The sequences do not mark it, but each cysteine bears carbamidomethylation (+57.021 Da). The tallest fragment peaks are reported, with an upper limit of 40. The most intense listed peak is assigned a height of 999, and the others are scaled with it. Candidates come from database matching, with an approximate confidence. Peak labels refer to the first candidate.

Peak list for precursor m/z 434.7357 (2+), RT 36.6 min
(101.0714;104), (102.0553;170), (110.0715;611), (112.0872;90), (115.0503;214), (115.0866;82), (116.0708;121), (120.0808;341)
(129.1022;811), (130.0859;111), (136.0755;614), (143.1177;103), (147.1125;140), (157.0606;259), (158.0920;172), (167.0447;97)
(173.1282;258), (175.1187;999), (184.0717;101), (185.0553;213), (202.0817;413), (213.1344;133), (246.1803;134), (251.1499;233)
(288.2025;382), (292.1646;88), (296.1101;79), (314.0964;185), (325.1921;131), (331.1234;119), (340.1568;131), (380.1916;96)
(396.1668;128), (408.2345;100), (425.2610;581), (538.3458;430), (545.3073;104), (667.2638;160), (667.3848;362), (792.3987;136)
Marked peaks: {"y1+": 175.1187, "y2+": 288.2025, "y3+": 425.2610, "y4+": 538.3458, "y5+": 667.3848, "b2+": 202.0817, "b3+": 331.1234, "y1-NH3+": 158.0920, "y3-NH3+": 408.2345, "y5-H2O++": 325.1921, "b2-H2O+": 184.0717, "b2-NH3+": 185.0553, "b3-NH3+": 314.0964, "LH internal": 251.1499, "ELH internal": 380.1916, "E immonium": 102.0553, "H immonium": 110.0715, "R-NH3 immonium": 112.0872}
Peptide call: SNELHLR
Est. probability: 99%
Formula: C36H61N13O12 | Theoretical neutral mass: 867.4563 Da | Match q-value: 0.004 | Protein: ATP synthase subunit b, chloroplastic (atpF, P56759) | Protein positions: 161-167 | Organism: Arabidopsis thaliana

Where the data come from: The sample material stems from Arabidopsis thaliana. Enzymatic digestion was performed using trypsin. Spectra were recorded on Q Exactive Plus using HCD fragmentation.